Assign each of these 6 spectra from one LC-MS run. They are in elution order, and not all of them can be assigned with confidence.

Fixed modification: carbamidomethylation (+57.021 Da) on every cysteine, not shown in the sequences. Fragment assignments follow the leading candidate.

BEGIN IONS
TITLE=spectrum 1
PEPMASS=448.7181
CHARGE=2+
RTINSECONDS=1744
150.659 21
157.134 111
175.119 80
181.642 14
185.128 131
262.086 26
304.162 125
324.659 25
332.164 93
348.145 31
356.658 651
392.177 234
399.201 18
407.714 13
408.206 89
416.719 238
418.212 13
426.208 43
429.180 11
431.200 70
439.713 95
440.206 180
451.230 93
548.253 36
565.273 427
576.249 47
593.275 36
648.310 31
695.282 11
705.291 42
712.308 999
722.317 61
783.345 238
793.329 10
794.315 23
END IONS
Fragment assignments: 712.308 y5 | 356.658 y5++ | 565.273 y4 | 416.719 parent-CH4SO++ | 783.345 y6 | 392.177 y6++ | 440.206 parent-NH3++ | 185.128 b2 | 304.162 y2 | 157.134 a2 | 439.713 parent-H2O++ | 451.230 y3 | 332.164 b3 | 175.119 y1 | 722.317 b6 | 576.249 b5-NH3 | 705.291 b6-NH3 | 593.275 b5 | 648.310 y5-CH4SO | 348.145 y5-NH3++ | 262.086 int M[+15.9949]N | 324.659 y5-CH4SO++ | 429.180 b4-NH3 | 695.282 y5-NH3
Best match: LAM[+15.9949]NFER (secure)
PTMs: oxidation on M3; Calculated monoisotopic mass: 895.4222 Da; Cleavages seen: 6 of 6

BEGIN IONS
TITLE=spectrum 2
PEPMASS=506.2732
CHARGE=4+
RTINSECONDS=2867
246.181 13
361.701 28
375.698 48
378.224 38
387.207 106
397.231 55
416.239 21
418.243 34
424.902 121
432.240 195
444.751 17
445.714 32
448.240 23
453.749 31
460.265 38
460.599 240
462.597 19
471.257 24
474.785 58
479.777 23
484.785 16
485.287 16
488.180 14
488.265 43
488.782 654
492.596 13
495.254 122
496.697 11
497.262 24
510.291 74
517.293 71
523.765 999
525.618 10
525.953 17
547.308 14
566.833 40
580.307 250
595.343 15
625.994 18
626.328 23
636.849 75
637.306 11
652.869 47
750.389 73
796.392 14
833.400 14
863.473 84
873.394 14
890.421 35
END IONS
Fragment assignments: 523.765 y10++ | 488.782 b11++ | 580.307 y11++ | 432.240 b10++ | 495.254 y9++ | 424.902 y12+++ | 387.207 y11+++ | 863.473 b10 | 636.849 y12++ | 750.389 b9 | 517.293 b12++ | 375.698 b9++ | 479.777 b11-H2O++ | 462.597 y13+++ | 637.306 b8
Best match: GGAGHGSLIILGGNDVSDVKR (probable)
PTMs: none; Calculated monoisotopic mass: 2021.0654 Da; Cleavages seen: 5 of 20

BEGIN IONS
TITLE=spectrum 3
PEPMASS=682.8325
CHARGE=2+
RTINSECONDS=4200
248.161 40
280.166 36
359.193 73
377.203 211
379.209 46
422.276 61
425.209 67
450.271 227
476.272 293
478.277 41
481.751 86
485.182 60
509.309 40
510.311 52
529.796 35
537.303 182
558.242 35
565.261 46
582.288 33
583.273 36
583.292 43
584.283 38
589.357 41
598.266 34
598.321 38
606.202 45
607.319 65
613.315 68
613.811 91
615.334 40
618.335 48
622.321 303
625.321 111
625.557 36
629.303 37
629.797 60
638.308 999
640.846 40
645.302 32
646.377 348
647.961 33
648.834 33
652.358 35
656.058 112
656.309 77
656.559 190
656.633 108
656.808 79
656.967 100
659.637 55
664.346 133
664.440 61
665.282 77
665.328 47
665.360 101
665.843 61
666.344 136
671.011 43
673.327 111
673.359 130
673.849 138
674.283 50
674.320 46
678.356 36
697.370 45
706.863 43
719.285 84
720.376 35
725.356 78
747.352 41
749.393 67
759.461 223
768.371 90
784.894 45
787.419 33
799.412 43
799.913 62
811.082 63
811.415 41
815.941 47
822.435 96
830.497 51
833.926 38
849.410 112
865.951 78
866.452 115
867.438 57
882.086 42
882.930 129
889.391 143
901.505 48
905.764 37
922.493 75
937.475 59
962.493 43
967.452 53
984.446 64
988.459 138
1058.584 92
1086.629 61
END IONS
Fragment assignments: 476.272 y4 | 377.203 y3 | 889.391 b8 | 988.459 b9 | 359.193 y3-H2O | 674.320 parent-NH3++ | 248.161 y2
Best match: MQQEALGMVETK (probable)
PTMs: none; Calculated monoisotopic mass: 1363.6476 Da; Cleavages seen: 3 of 11

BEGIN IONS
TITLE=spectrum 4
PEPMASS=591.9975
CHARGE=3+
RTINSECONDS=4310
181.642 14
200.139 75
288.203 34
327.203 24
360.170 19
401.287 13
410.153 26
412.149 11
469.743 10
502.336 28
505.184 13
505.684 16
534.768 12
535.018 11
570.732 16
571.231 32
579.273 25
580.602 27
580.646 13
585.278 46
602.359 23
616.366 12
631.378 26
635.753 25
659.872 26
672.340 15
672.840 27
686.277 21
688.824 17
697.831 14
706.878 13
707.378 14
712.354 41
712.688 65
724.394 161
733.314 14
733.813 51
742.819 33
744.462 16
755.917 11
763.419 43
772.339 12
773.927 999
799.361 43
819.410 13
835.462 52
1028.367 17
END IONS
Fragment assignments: 773.927 y13++ | 724.394 y12++ | 200.139 a2 | 659.872 y11++ | 327.203 b3 | 602.359 y10++ | 616.366 y5
Best match: NIVEDIKFAQEIINK (probable)
PTMs: none; Calculated monoisotopic mass: 1772.9672 Da; Cleavages seen: 5 of 14

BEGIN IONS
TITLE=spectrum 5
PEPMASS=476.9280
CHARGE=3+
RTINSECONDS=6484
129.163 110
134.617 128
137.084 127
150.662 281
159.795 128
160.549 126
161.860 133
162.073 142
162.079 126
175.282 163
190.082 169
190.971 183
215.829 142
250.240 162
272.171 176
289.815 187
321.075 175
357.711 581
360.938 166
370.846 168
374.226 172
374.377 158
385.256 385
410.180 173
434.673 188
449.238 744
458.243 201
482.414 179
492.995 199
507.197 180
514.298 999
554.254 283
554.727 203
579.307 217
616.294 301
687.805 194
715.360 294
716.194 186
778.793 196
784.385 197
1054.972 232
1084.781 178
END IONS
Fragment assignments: 514.298 y4 | 357.711 y6++ | 385.256 y3 | 616.294 b6 | 715.360 b7 | 784.385 b8-H2O | 272.171 y2
Best match: ATNTEVVSIELPR (probable)
PTMs: none; Calculated monoisotopic mass: 1427.7620 Da; Cleavages seen: 5 of 12

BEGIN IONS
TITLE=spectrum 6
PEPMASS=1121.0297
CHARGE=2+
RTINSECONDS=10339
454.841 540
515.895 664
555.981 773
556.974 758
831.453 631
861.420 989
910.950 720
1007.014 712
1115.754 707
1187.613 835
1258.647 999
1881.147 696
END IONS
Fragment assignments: 1258.647 y11 | 861.420 y15++ | 1187.613 y10 | 910.950 y16++
Best match: TFGDVYGNEAGHIELQYTAR (uncertain)

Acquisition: Taxonomy: Salmonella enterica subsp. enterica serovar Typhimurium str. LT2. Chemical probes were used to study the native assembly state of a bacterial microcompartment from Salmonella typhimurium LT2. Purified microcompartments were cross-linked with DSSO and analysed by cross-linking mass spectrometry to map protein-protein interactions among shell and cargo proteins. The runs are search results of one cross-linked sample acquired with different fragmentation strategies. Microcompartments cross-linked with DSSO (1 h, room temperature), quenched with DTT, S-Trap trypsin digestion; Orbitrap Fusion Lumos with ETD, MS2 or MS2-MS3 acquisition for cross-link identification. Conditions of this sample: strain: LT2; treatment: DSSO cross-linker. Proteolysis: trypsin. Instrument and fragmentation method: Orbitrap Fusion Lumos, CID.